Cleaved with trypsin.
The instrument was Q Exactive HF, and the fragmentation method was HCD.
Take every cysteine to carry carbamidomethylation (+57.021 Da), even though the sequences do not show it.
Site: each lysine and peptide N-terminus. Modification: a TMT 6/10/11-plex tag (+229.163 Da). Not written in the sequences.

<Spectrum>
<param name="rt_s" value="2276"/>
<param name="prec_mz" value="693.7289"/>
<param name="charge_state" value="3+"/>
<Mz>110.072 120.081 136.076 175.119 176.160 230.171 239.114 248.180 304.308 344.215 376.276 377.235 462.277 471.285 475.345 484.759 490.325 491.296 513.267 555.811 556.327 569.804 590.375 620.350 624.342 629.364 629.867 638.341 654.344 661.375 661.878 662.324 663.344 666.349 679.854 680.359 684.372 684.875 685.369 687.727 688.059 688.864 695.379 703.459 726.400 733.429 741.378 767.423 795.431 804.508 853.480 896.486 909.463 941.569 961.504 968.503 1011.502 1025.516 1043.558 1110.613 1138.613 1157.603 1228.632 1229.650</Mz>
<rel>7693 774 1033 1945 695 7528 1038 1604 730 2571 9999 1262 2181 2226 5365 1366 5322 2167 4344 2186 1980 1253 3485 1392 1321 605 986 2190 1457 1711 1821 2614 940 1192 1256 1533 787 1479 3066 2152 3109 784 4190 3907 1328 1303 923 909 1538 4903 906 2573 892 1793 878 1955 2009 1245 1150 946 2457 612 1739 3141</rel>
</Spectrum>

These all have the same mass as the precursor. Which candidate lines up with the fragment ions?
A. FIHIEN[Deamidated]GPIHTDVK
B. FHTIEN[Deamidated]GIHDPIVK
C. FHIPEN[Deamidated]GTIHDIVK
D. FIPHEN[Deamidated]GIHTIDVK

Which one? D, FIPHEN[Deamidated]GIHTIDVK. Series b and y, matched ions: 10 for A, 3 for B, 11 for C and 19 for D.

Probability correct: 99%
Annotation: 110.072 imm H, 120.081 imm F, 230.171 tag ion, 239.114 int(HT), 376.276 y1, 377.235 b1, 462.277 y6-H2O^2, 471.285 y6^2, 475.345 y2, 484.759 b6^2, 490.325 b2, 513.267 b7^2, 569.804 b8^2, 590.375 y3, 638.341 b9^2, 679.854 b10-H2O^2, 680.359 b10-NH3^2, 687.727 precursor-H2O^3, 688.059 precursor-NH3^3, 688.864 b10^2, 703.459 y4, 795.431 y12^2, 804.508 y5, 853.480 b5, 941.569 y6, 968.503 b6, 1025.516 b7, 1110.613 a8, 1138.613 b8